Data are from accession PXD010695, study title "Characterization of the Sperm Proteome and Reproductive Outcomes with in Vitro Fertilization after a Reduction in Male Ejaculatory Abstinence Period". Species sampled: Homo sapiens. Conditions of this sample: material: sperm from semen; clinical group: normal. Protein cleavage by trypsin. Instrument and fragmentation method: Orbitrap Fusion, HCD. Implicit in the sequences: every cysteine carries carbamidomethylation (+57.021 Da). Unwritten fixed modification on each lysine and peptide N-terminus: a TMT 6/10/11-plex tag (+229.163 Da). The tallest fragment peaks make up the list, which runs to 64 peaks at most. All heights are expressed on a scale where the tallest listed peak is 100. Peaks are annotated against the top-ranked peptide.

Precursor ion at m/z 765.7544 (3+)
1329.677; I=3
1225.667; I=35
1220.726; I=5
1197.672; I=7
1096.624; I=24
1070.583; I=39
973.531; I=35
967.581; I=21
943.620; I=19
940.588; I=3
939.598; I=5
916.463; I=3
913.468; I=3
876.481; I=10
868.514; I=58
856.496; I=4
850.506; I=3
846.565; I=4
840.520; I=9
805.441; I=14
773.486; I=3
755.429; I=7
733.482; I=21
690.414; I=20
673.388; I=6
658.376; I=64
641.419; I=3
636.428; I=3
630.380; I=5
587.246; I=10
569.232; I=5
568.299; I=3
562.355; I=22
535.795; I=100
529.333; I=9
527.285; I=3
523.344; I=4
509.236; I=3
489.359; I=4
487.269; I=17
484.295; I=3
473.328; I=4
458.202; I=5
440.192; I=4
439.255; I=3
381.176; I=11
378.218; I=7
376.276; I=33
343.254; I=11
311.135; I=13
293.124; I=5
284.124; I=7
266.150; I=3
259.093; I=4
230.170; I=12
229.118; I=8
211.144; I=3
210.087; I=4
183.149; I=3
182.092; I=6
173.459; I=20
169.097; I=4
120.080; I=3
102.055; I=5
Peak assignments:
376.276: y(1)
562.355: y(2)
690.414: y(3)
805.441: y(4)
876.481: y(5)
973.531: y(6)
487.269: y(6)++
1070.583: y(7)
535.795: y(7)++
343.254: b(1)
529.333: b(2)
658.376: b(3)
755.429: b(4)
868.514: b(5)
967.581: b(6)
1096.624: b(7)
1225.667: b(8)
673.388: y(3)-NH3
527.285: y(7)-NH3++
850.506: b(5)-H2O
630.380: a(3)
840.520: a(5)
1197.672: a(8)
169.097: internal-PA
183.149: internal-PL-CO
211.144: internal-PL
229.118: internal-VE
259.093: internal-EE
266.150: internal-PPA
284.124: internal-PAD
381.176: internal-PPAD
439.255: internal-EPLV
509.236: internal-PPADQ
568.299: internal-PLVEE
102.055: E immonium
230.170: intact tag
Hits:
1. LWEPLVEEPPADQWK [almost certain, 99%]
Modified residues: only the fixed ones; Elemental formula: C103[13C]8H165N21[15N]2O29; Error: +2.7 ppm; Cleavages seen: 14 of 14; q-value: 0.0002; Observed mass: 2294.241 Da